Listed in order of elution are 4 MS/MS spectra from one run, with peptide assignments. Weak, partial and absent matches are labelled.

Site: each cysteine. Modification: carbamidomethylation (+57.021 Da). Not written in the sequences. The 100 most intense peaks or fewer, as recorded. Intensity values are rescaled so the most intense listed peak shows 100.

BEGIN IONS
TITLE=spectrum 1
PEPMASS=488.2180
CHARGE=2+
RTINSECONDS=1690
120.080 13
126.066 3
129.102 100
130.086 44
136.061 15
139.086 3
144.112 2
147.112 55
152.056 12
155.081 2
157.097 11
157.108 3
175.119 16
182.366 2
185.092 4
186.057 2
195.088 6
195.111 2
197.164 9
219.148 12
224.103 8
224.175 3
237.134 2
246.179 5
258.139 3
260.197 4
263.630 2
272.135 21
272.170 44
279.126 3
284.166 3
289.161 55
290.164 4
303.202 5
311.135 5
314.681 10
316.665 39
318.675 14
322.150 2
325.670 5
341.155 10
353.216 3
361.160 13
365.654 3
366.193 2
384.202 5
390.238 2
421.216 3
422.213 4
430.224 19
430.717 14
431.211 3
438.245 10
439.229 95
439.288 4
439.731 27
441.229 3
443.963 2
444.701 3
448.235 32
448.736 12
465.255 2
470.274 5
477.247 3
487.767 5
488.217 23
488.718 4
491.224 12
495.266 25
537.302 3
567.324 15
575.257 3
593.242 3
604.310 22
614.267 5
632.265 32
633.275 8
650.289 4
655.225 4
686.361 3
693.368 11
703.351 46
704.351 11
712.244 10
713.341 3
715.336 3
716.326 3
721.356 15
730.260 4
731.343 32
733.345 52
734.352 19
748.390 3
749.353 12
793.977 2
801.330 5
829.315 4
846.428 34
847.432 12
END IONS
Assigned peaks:
- Imm-F, 120.08
- y(1)-H2O, 129.10
- y(1)-NH3, 130.09
- y(1), 147.11
- y(2), 246.18
- b(2), 272.14
- y(3), 303.20
- b(3)-H3PO4, 341.16
- y(4), 390.24
- precursor-H3PO4++, 439.23
- precursor-H3PO4++ isotope, 439.73
- precursor++, 488.22
- precursor++ isotope, 488.72
- y(5), 537.30
- b(5)-H3PO4, 575.26
- b(6)-H3PO4, 632.27
- b(5)-H2O, 655.23
- b(6)-H2O, 712.24
- y(7)-H3PO4, 721.36
- b(6), 730.26
- b(7)-H3PO4, 731.34
- y(7)-H2O, 801.33
- b(7), 829.32
Call: RDS[+79.9663]FSGVK
Confidence: high
Not ruled out: n/a
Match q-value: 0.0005
From protein: AT-rich interactive domain-containing protein 5B (ARID5B, Q14865)
Position in protein: 262-269

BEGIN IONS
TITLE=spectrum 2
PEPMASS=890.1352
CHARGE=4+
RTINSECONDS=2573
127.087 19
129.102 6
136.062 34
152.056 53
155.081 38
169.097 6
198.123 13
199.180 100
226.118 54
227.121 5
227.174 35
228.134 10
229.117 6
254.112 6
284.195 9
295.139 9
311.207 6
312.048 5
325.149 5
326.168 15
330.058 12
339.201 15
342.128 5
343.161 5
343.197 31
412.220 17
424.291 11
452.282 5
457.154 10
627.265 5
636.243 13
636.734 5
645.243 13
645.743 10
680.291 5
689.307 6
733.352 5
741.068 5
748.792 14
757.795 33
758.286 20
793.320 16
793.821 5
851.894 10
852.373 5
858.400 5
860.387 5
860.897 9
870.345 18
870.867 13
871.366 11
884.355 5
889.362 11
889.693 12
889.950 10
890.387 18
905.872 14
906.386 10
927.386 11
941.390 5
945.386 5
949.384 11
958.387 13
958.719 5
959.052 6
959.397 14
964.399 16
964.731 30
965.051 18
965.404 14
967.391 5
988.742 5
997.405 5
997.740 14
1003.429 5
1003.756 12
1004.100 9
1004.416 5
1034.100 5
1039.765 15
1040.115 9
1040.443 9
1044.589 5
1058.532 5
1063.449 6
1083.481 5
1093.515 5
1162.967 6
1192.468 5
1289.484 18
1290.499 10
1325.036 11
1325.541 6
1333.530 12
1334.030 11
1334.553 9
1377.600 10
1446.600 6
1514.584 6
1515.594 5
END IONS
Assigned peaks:
- a(2), 199.18
- internal GPA, 226.12
- internal GPA isotope, 227.12
- b(2), 227.17
- y(2)-H2O, 228.13
- y(2)-NH3, 229.12
- b(3), 284.20
- y(3)-NH3, 326.17
- internal LGPA, 339.20
- internal PED, 342.13
- y(3), 343.20
- y(4)-H3PO4, 412.22
- a(5), 424.29
- b(5), 452.28
- internal PEDD, 457.15
- internal PQASQD, 627.27
- y(11)-NH3++, 645.24
- y(11)-NH3++ isotope, 645.74
- y(16)-H3PO4++, 860.39
- b(17)++, 870.87
- b(17)++ isotope, 871.37
- b(27)+++, 945.39
- y(17)-H2O++, 964.40
- y(9), 1063.45
- y(10)-H3PO4, 1093.52
- y(11)-NH3, 1289.48
Call: LLGPAPEDDGGHNDHSQPQASQDQDSHTLS[+79.9663]PQV
Confidence: medium
Not ruled out: LLGPAPEDDGGHNDHSQPQASQDQDS[+79.9663]HTLSPQV, very low; LLGPAPEDDGGHNDHSQPQASQDQDSHT[+79.9663]LSPQV, very low
The peaks do not settle the modification site.
From protein: Zinc finger protein 592 (ZNF592, Q92610)
Position in protein: 1235-1267

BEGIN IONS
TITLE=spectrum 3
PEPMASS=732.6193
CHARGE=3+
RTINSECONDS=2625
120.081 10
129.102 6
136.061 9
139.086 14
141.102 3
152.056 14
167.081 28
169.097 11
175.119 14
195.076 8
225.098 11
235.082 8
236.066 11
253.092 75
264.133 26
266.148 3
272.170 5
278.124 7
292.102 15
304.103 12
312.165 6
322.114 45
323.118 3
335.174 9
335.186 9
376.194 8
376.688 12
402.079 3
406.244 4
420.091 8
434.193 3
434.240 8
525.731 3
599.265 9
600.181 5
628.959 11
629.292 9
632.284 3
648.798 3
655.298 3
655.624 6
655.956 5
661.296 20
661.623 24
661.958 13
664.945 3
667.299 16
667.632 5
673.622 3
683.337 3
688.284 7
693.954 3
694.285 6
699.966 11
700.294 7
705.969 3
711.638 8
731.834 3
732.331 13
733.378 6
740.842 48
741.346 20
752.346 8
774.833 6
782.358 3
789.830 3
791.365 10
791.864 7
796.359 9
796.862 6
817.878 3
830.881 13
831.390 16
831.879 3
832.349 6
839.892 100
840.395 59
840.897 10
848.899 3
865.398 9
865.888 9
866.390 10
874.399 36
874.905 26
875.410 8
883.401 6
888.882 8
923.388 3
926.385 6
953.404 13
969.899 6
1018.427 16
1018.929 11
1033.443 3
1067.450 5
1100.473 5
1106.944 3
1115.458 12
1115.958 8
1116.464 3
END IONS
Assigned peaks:
- Imm-F, 120.08
- y(1), 175.12
- a(2), 225.10
- b(2)-H2O, 235.08
- b(2), 253.09
- y(4)++, 312.17
- b(3)-H3PO4, 322.11
- b(3)-H3PO4 isotope, 323.12
- y(5)++, 376.69
- b(3)-H2O, 402.08
- b(3), 420.09
- y(8)-H3PO4++, 525.73
- y(9)-H3PO4++, 599.27
- b(5)-H2O, 600.18
- y(10)-H3PO4++, 648.80
- precursor-H3PO4+++, 699.97
- precursor-H3PO4+++ isotope, 700.29
- y(12)-H3PO4++, 740.84
- y(12)-H3PO4++ isotope, 741.35
- y(12)++, 789.83
- y(13)-H3PO4++, 791.37
- y(13)-H3PO4++ isotope, 791.86
- y(14)-H3PO4++, 839.89
- y(14)-H3PO4++ isotope, 840.40
- y(14)-H3PO4++ 2nd isotope, 840.90
- y(14)++, 888.88
- y(15)-H3PO4++, 923.39
Call: DHS[+79.9663]PTPSVFNS[+79.9663]DEERYR
Confidence: high
Not ruled out: n/a
From protein: Pre-mRNA 3'-end-processing factor FIP1 (FIP1L1, Q6UN15)
Position in protein: 490-506

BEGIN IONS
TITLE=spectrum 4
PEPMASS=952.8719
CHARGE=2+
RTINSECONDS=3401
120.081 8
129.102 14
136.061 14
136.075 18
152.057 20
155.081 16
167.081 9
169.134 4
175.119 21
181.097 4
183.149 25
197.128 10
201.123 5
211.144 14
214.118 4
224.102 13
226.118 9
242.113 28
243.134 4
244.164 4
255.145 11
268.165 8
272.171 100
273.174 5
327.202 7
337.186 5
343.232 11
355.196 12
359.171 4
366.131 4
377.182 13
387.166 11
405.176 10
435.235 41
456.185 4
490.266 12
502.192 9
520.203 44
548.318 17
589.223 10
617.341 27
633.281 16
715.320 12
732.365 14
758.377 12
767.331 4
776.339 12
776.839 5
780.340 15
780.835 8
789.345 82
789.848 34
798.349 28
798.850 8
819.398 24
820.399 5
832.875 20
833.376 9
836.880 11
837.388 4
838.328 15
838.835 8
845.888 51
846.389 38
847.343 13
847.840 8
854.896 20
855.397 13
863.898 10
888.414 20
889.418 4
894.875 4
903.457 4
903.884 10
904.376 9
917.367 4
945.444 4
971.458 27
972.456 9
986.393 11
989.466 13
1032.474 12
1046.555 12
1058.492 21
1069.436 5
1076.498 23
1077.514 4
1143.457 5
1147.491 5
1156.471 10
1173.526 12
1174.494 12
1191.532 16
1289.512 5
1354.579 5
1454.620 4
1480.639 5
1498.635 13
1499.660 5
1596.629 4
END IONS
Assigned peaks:
- Imm-Y, 136.08
- y(1), 175.12
- a(2), 183.15
- b(2), 211.14
- internal PGS-H2O, 224.10
- internal PGS, 242.11
- y(2)-NH3, 255.15
- b(3), 268.17
- y(2), 272.17
- y(2) isotope, 273.17
- a(4), 327.20
- b(4)-H2O, 337.19
- b(4), 355.20
- internal SYD, 366.13
- internal PGSY, 405.18
- y(3), 435.24
- internal PGSYD, 520.20
- y(4), 548.32
- y(5)-H3PO4, 617.34
- b(6), 633.28
- y(5), 715.32
- y(6)-H3PO4, 732.37
- y(7)-H3PO4, 819.40
- y(7)-H3PO4 isotope, 820.40
- y(15)-H3PO4++, 847.34
- y(15)-H3PO4++ isotope, 847.84
- precursor-H3PO4++, 903.88
- y(7), 917.37
- y(8)-H2O, 986.39
- y(11)-H3PO4, 1289.51
- y(14)-H3PO4, 1596.63
Call: LPGSYDS[+79.9663]TSSDS[+79.9663]LYPR
Confidence: low
Not ruled out: LPGSYDSTS[+79.9663]SDS[+79.9663]LYPR, low
The peaks do not settle the modification site.
From protein: Linker for activation of T-cells family member 1 (LAT, O43561)
Position in protein: 32-47

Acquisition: Species of origin: Homo sapiens. Proteomic and phosphoproteomic profiling of a panel of AML, esophageal and hepatocellular carcinoma cell lines, each grown in three independent cultures, to train a machine learning model that ranks anti-cancer drugs by efficacy. Runs are basal profiles without drug treatment. Sample details: material: cancer cell line. The protein sample was treated with trypsin for digestion. Instrument = Q Exactive Plus; fragmentation = HCD.